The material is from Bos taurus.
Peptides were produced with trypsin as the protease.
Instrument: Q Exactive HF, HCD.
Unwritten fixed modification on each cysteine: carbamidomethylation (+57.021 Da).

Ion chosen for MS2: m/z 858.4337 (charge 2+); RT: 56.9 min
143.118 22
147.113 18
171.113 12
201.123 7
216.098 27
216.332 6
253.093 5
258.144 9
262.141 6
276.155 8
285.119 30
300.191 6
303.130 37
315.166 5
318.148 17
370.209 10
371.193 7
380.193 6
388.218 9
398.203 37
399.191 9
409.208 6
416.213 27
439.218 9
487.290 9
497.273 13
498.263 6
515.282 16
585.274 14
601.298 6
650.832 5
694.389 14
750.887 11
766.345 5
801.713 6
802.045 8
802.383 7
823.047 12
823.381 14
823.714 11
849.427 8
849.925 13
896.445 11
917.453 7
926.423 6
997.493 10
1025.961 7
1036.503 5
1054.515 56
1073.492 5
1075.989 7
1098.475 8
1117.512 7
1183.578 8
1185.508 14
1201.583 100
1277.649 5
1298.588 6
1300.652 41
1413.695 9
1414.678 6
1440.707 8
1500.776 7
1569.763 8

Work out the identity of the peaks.
147.113 is y1 | 276.155 is y2 | 439.218 is y3 | 694.389 is y5 | 896.445 is y7 | 997.493 is y8 | 1054.515 is y9 | 1201.583 is y10 | 601.298 is y10^2 | 1300.652 is y11 | 650.832 is y11^2 | 1500.776 is y13 | 750.887 is y13^2 | 216.098 is b2 | 303.130 is b3 | 416.213 is b4 | 515.282 is b5 | 1277.649 is b12 | 1440.707 is b13 | 1569.763 is b14 | 258.144 is y2-18 | 1036.503 is y9-18 | 1183.578 is y10-18 | 285.119 is b3-18 | 398.203 is b4-18 | 399.191 is b4-17 | 497.273 is b5-18 | 388.218 is a4 | 487.290 is a5 | 849.427 is precursor-18^2 | 849.925 is precursor-17^2 | 201.123 is internal SL | 300.191 is internal SLV | 315.166 is internal NSL

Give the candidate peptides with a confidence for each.
TNSLVFGTSDRVYEK
Est. probability: 99%